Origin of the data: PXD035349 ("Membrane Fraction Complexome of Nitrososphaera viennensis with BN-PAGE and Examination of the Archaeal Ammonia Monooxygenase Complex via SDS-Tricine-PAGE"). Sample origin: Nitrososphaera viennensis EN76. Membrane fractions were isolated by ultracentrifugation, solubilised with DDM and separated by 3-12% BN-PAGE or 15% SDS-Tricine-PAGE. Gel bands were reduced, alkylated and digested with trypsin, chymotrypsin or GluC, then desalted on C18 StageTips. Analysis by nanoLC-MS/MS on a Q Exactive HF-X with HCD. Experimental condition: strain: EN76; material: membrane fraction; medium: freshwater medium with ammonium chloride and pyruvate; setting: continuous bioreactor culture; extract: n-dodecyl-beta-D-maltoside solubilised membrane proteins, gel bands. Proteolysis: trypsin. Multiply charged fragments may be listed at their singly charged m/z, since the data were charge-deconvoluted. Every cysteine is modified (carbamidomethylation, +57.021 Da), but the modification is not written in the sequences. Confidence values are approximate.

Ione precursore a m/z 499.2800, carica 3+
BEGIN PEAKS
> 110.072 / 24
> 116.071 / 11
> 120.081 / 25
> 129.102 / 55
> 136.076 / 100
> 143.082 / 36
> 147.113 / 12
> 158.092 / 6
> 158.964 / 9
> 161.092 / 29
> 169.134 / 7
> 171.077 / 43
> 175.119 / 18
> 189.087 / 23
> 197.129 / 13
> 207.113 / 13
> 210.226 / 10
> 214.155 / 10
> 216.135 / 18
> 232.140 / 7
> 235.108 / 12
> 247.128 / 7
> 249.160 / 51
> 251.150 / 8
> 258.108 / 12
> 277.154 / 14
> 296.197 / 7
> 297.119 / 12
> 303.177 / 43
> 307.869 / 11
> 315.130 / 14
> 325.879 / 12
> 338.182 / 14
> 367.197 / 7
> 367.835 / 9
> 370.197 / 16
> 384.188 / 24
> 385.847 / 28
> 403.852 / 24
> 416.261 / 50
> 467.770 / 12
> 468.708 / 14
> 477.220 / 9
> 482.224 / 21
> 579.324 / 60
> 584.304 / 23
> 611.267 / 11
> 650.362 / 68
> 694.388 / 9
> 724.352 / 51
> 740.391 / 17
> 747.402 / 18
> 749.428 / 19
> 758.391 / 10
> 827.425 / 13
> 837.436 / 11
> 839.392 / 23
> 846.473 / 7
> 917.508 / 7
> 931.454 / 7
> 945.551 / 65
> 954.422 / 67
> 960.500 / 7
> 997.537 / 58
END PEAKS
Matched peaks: imm(F) (120.08), imm(Y) (136.08), y(1)-NH3+ (158.09), a(2)+ (161.09), int(PV-CO) (169.13), b(2)-H2O+ (171.08), y(1)+ (175.12), b(2)+ (189.09), int(PV) (197.13), int(SF-CO) (207.11), int(SK) (216.14), y(2)+ (232.14), int(SF) (235.11), int(YI-CO) (249.16), int(YI) (277.15), int(PVV) (296.20), y(3)+ (303.18), y(4)+ (416.26), y(5)+ (579.32), y(6)+ (650.36), b(7)+ (747.40), y(7)+ (749.43), b(8)+ (846.47), b(9)+ (917.51), y(9)+ (945.55)
First choice: TSFSKPVVAYIAGR
Confidence: 0.99
PTMs: none
Chemical formula: C69H110N18O19
Backbone bonds with an ion: 9 of 13
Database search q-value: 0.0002
Protein's organism: Nitrososphaera viennensis
Neutral mass: 1494.818 Da